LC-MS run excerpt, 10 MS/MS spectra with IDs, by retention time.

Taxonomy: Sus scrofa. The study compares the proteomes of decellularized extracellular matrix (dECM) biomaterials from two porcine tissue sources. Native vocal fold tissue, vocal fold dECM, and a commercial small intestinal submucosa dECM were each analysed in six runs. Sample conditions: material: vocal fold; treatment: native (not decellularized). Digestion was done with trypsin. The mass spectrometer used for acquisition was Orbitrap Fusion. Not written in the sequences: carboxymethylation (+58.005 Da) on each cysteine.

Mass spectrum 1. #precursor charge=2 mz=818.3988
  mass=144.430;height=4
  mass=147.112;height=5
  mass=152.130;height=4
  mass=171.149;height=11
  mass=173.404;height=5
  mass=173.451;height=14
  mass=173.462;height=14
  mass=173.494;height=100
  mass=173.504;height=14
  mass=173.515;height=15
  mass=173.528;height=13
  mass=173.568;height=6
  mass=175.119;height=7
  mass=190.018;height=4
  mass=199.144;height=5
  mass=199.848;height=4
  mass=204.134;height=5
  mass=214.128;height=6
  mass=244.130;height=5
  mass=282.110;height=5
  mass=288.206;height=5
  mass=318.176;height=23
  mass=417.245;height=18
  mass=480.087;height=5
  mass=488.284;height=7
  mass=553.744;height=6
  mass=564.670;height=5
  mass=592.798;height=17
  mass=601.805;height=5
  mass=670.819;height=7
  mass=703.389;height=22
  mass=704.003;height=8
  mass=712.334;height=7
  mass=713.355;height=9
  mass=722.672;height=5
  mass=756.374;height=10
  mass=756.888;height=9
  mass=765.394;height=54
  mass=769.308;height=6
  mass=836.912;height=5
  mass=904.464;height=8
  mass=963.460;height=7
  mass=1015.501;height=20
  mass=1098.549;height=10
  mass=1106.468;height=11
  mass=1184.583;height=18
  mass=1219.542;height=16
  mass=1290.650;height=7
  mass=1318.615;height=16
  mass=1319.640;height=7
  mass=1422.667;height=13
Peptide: GRPQGFSCGSAIVGGGK
Probability: 90%
Alternatives: n/a
Ions assigned: 147.112 -> y1; 204.134 -> y2; 214.128 -> b2; 244.130 -> y3-NH3; 318.176 -> y4; 417.245 -> y5; 553.744 -> b11(2+); 1106.468 -> b11; 1219.542 -> b12; 1318.615 -> b13; 1422.667 -> y15

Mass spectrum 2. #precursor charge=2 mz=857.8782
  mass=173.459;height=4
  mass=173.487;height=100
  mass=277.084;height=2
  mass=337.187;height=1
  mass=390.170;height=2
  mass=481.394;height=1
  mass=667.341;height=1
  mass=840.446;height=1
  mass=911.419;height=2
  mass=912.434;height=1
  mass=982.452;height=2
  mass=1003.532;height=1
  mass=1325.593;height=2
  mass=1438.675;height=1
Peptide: M[Oxidation]EIDDLASNM[Oxidation]ETVSK
Probability: 90%
Alternatives: n/a
Ions assigned: 277.084 -> b2; 390.170 -> b3; 911.419 -> y8; 982.452 -> y9; 1325.593 -> y12; 1438.675 -> y13

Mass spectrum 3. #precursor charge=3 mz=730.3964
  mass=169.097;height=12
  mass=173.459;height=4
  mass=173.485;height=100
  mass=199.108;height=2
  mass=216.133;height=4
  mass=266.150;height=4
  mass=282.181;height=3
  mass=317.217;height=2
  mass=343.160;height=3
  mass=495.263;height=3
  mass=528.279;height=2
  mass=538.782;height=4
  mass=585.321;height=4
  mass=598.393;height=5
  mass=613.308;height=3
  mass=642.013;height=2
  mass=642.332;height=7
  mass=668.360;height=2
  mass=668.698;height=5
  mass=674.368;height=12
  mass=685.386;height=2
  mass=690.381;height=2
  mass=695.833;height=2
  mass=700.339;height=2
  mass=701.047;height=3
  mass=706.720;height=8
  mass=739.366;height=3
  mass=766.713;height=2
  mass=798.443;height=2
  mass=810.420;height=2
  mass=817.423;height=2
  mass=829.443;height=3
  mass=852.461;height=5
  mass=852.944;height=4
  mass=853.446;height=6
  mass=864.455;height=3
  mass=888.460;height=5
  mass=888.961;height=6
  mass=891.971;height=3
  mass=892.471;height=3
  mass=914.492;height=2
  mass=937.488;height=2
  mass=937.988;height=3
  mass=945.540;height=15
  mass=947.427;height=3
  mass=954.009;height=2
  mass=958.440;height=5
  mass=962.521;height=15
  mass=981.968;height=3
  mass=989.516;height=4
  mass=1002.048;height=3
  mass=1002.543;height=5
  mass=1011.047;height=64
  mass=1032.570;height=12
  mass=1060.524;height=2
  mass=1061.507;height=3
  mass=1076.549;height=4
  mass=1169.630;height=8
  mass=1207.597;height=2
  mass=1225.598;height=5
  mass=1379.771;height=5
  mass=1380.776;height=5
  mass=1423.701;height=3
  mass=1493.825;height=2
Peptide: APPPVAYNPIHSPSYPLAAVK
Probability: 99%
Alternatives: n/a
Ions assigned: 169.097 -> b2; 266.150 -> b3; 282.181 -> internal PLA; 317.217 -> y3; 528.279 -> internal PPVAY; 585.321 -> y11(2+); 598.393 -> y6; 642.013 -> y18(3+); 674.368 -> y19(3+); 690.381 -> y13(2+); 706.720 -> y20(3+); 810.420 -> b8; 864.455 -> y16(2+); 892.471 -> b17-H2O(2+); 945.540 -> y9; 954.009 -> y18-NH3(2+); 962.521 -> y18(2+); 1002.048 -> y19-H2O(2+); 1002.543 -> b10-H2O; 1011.047 -> y19(2+); 1032.570 -> y10; 1169.630 -> y11; 1379.771 -> y13; 1380.776 -> y13 isotope; 1493.825 -> y14

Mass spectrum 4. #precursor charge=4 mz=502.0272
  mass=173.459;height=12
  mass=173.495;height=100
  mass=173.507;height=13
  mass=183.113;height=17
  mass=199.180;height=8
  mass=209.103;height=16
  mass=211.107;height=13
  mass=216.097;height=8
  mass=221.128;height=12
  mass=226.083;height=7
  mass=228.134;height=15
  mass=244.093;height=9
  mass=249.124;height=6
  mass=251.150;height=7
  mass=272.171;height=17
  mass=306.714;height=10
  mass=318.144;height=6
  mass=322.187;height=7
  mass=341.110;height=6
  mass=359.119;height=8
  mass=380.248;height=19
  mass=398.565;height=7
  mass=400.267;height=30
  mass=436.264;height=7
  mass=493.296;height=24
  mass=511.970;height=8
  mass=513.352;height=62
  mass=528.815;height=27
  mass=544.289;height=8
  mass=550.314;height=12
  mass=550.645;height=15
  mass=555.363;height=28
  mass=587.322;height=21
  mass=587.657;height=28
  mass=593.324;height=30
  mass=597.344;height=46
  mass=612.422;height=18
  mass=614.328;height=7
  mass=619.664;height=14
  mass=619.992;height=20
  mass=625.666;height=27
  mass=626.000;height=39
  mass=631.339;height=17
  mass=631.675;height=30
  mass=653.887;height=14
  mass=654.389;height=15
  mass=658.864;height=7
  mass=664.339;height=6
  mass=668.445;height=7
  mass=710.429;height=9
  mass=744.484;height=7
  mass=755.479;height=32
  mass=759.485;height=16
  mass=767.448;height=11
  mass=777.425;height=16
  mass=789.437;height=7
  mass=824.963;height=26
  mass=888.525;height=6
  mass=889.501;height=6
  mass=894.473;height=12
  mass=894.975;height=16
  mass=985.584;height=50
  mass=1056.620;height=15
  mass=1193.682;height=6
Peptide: LNEDNLLHAPEFVIKPR
Probability: 99%
Alternatives: n/a
Ions assigned: 209.103 -> internal HA; 211.107 -> b2-NH3; 216.097 -> internal NE-CO; 226.083 -> internal NE-H2O; 228.134 -> b2; 244.093 -> internal NE; 251.150 -> internal LH; 272.171 -> y2; 306.714 -> y5(2+); 322.187 -> internal LHA; 341.110 -> internal NED-H2O; 359.119 -> internal NED; 380.248 -> y6(2+); 398.565 -> y10(3+); 400.267 -> y3; 436.264 -> y11(3+); 493.296 -> y8(2+); 511.970 -> y13(3+); 513.352 -> y4; 528.815 -> y9(2+); 550.314 -> y14(3+); 550.645 -> y14(3+) isotope; 593.324 -> y15(3+); 597.344 -> y10(2+); 612.422 -> y5; 631.339 -> y16(3+); 631.675 -> y16(3+) isotope; 653.887 -> y11(2+); 654.389 -> y11(2+) isotope; 710.429 -> y12(2+); 759.485 -> y6; 767.448 -> y13(2+); 824.963 -> y14(2+); 888.525 -> y7; 985.584 -> y8; 1056.620 -> y9; 1193.682 -> y10

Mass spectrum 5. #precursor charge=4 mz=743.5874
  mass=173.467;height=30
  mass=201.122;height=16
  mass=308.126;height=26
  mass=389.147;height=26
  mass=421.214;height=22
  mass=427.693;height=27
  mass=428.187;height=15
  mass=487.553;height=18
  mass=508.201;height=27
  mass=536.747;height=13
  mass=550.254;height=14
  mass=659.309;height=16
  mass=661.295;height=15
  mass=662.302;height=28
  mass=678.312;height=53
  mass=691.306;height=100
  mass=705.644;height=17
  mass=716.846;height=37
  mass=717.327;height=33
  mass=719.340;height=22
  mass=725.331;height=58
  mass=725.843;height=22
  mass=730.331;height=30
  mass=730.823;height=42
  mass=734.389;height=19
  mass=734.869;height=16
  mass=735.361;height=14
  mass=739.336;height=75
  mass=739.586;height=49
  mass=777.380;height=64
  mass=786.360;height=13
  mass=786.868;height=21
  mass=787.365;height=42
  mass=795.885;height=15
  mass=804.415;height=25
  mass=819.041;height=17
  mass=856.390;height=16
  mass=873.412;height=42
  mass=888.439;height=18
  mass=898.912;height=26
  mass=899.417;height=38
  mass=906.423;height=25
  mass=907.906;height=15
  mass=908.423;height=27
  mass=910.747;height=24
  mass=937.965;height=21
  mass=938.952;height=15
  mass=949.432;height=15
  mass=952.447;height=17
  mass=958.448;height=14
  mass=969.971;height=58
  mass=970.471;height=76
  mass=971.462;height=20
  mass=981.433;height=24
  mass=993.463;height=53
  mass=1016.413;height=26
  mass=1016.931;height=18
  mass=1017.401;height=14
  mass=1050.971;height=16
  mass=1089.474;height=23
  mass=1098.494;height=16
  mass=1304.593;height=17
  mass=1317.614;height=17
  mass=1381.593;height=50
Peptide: QNYLSEHCPPLHLPGSM[Oxidation]SEVQELCK
Probability: 90%
Alternatives: n/a
Ions assigned: 201.122 -> internal LS; 308.126 -> y2; 389.147 -> b3-NH3; 421.214 -> y3; 427.693 -> b7-H2O(2+); 428.187 -> b7-NH3(2+); 508.201 -> b8-H2O(2+); 550.254 -> y4; 659.309 -> y12-CH4SO(2+); 661.295 -> y5-NH3; 678.312 -> y5; 691.306 -> y12(2+); 717.327 -> b6-H2O; 730.331 -> b12-H2O(2+); 730.823 -> b12-NH3(2+); 739.336 -> b12(2+); 777.380 -> y6; 786.868 -> b13-H2O(2+); 787.365 -> b13-NH3(2+); 795.885 -> b13(2+); 906.423 -> y7; 907.906 -> b16-NH3(2+); 937.965 -> y17-CH4SO(2+); 969.971 -> y17(2+); 970.471 -> y17(2+) isotope; 981.433 -> b17-NH3(2+); 993.463 -> y8; 1089.474 -> b19-NH3(2+); 1381.593 -> y12

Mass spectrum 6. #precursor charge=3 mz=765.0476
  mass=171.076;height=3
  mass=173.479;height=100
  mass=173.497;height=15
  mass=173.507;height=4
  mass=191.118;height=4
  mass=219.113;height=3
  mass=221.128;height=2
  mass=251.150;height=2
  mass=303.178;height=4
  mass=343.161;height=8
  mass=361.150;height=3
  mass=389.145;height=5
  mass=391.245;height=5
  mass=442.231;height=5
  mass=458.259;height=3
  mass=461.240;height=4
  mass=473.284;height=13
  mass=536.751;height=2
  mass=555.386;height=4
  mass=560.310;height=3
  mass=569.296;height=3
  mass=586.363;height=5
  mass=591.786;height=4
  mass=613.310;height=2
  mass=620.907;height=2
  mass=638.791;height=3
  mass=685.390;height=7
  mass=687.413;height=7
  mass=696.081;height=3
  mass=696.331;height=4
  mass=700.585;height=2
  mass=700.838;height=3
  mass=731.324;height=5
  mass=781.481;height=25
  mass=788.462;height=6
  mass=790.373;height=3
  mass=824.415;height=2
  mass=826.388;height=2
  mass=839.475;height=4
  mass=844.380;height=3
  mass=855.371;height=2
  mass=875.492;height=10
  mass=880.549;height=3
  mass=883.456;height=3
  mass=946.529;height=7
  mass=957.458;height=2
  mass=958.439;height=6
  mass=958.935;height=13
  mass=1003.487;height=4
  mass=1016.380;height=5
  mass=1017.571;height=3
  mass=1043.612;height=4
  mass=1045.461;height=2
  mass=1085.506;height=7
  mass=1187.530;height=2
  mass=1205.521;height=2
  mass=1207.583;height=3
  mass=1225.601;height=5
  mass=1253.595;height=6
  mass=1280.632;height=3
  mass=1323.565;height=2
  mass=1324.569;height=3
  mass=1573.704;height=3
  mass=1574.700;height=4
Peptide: AFLEVNEEGSEAAASTTIGIAGR
Probability: 99%
Alternatives: n/a
Ions assigned: 191.118 -> a2; 219.113 -> b2; 303.178 -> y3; 461.240 -> b4; 473.284 -> y5; 560.310 -> b5; 586.363 -> y6; 687.413 -> y7; 788.462 -> y8; 875.492 -> y9; 946.529 -> y10; 1017.571 -> y11; 1187.530 -> b11-H2O; 1205.521 -> b11

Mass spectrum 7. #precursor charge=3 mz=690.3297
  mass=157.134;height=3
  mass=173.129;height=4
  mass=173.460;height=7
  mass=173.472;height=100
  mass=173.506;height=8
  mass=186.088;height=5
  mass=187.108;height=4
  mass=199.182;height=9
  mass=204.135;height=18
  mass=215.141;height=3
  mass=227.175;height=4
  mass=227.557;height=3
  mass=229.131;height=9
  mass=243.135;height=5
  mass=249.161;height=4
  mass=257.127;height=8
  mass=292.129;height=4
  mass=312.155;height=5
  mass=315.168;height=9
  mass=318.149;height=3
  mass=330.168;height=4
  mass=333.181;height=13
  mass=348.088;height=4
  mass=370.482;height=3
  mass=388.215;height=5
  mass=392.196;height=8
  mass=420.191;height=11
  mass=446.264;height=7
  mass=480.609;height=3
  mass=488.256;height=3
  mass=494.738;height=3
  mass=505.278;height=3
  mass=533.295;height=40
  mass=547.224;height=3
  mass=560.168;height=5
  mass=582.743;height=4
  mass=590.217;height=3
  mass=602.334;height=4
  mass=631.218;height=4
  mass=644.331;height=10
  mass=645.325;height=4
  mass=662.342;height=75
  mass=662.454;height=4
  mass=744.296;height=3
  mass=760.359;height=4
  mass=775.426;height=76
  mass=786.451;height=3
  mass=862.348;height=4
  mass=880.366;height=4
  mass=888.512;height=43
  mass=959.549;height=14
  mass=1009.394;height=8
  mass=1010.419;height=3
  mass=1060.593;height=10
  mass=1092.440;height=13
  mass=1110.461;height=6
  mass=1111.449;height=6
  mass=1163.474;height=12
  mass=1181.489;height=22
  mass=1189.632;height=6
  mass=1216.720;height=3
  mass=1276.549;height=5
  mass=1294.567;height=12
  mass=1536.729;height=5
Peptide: GAGAYICGEETALIESIEGK
Probability: 99%
Alternatives: n/a
Ions assigned: 186.088 -> b3; 187.108 -> y2-NH3; 199.182 -> internal LI-CO; 204.135 -> y2; 215.141 -> internal IE-CO; 227.175 -> internal LI; 229.131 -> a4; 243.135 -> internal IE; 257.127 -> b4; 292.129 -> internal GAY; 312.155 -> internal IES-H2O; 315.168 -> y3-H2O; 330.168 -> internal IES; 333.181 -> y3; 348.088 -> internal CGE; 388.215 -> y7(2+); 392.196 -> a5; 420.191 -> b5; 446.264 -> y4; 533.295 -> y5; 644.331 -> y6-H2O; 645.325 -> y6-NH3; 662.342 -> y6; 760.359 -> y14-NH3(2+); 775.426 -> y7; 862.348 -> b9-H2O; 880.366 -> b9; 888.512 -> y8; 959.549 -> y9; 1009.394 -> b10; 1060.593 -> y10; 1092.440 -> b11-H2O; 1110.461 -> b11; 1163.474 -> b12-H2O; 1181.489 -> b12; 1189.632 -> y11; 1276.549 -> b13-H2O; 1294.567 -> b13; 1536.729 -> y14

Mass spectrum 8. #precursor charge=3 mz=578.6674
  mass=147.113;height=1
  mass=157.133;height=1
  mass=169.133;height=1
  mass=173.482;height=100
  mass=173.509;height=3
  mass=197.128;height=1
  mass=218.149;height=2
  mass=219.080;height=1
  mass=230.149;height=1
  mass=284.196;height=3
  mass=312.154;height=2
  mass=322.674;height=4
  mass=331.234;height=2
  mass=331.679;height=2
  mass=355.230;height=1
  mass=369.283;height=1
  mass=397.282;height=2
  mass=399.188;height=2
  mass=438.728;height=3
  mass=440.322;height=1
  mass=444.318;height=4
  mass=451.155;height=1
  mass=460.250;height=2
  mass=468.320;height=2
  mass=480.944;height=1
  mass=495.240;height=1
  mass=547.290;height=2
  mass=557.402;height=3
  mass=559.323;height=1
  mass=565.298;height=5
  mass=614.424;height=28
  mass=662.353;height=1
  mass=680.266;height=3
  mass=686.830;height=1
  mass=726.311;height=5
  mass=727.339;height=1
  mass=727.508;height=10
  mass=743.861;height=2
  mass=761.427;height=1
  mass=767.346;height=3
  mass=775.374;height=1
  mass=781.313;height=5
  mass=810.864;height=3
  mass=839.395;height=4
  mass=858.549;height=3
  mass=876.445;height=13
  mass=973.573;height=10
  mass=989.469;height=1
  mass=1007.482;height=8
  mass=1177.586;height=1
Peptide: TKFTSPVDMLGILLAK
Probability: 99%
Alternatives: n/a
Ions assigned: 147.113 -> y1; 169.133 -> internal PV-CO; 197.128 -> internal PV; 218.149 -> y2; 230.149 -> b2; 284.196 -> internal LGI; 312.154 -> internal PVD; 322.674 -> b6-H2O(2+); 331.234 -> y3; 331.679 -> b6(2+); 397.282 -> internal LGIL; 399.188 -> internal SPVD; 438.728 -> b8(2+); 444.318 -> y4; 460.250 -> b4-H2O; 495.240 -> b9-H2O(2+); 547.290 -> b5-H2O; 557.402 -> y5; 565.298 -> b5; 614.424 -> y6; 662.353 -> b6; 727.508 -> y7; 858.549 -> y8; 876.445 -> b8; 973.573 -> y9; 989.469 -> b9-H2O; 1007.482 -> b9; 1177.586 -> b11

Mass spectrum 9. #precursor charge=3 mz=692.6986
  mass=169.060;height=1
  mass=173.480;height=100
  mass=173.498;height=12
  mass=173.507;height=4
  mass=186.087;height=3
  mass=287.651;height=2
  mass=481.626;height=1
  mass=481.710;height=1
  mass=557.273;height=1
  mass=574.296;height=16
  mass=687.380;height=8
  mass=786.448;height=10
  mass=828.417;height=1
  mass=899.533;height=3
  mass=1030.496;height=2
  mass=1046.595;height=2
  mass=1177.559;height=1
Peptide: GQVDLVDTMAFLVIPNSTR
Probability: 90%
Alternatives: n/a
Ions assigned: 169.060 -> b2-NH3; 186.087 -> b2; 287.651 -> y5(2+); 557.273 -> y5-NH3; 574.296 -> y5; 687.380 -> y6; 786.448 -> y7; 828.417 -> b8; 899.533 -> y8; 1030.496 -> b10; 1046.595 -> y9; 1177.559 -> b11

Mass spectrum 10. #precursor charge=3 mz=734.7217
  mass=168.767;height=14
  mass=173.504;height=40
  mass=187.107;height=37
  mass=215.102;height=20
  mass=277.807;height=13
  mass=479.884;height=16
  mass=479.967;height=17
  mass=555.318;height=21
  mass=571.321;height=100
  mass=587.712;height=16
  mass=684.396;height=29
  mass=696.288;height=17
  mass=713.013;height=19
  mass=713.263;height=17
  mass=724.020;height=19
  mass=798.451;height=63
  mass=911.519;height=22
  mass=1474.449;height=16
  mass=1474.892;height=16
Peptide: DVLNLVYLCEALNLPEVAR
Probability: 90%
Alternatives: n/a
Ions assigned: 187.107 -> a2; 215.102 -> b2; 555.318 -> b5; 571.321 -> y5; 684.396 -> y6; 798.451 -> y7; 911.519 -> y8